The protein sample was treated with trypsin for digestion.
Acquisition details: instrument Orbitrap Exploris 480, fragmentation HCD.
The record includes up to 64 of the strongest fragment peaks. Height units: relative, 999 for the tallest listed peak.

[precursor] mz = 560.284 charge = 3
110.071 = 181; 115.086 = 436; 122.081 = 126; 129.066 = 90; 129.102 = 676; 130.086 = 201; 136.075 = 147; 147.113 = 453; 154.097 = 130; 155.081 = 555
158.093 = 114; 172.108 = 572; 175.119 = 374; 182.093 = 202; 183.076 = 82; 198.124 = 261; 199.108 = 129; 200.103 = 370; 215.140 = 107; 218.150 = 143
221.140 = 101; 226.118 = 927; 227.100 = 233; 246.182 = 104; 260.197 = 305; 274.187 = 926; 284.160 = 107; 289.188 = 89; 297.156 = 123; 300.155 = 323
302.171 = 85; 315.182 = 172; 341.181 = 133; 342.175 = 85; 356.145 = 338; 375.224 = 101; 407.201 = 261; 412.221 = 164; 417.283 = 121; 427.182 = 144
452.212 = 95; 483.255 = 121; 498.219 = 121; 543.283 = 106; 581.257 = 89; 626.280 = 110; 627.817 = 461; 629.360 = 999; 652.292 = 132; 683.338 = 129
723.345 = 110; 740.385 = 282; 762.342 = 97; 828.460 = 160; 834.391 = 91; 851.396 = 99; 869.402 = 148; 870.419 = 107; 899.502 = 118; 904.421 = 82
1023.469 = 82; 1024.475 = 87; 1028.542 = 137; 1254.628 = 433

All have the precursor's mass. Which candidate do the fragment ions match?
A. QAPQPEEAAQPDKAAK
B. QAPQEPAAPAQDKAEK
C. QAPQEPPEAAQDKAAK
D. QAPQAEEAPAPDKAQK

The answer is A, QAPQPEEAAQPDKAAK.

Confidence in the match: 0.99
Fragment matches:
  147.113 y1
  218.150 y2
  289.188 y3
  417.283 y4
  629.360 y6
  315.182 y6^2+
  828.460 y8
  899.502 y9
  1028.542 y10
  1254.628 y12
  627.817 y12^2+
  740.385 y14^2+
  200.103 b2
  297.156 b3
  851.396 b8
  129.102 y1-H2O
  130.086 y1-NH3
  683.338 y13-NH3^2+
  182.093 b2-H2O
  183.076 b2-NH3
  407.201 b4-H2O
  762.342 b7-H2O
  904.421 b9-H2O
  172.108 a2
  341.181 int PDK
  356.145 int PEE
  412.221 int PDKA
  427.182 int PEEA
  452.212 int PQPE
  483.255 int PDKAA
  498.219 int PEEAA
  581.257 int PQPEE
  626.280 int PEEAAQ
  652.292 int PQPEEA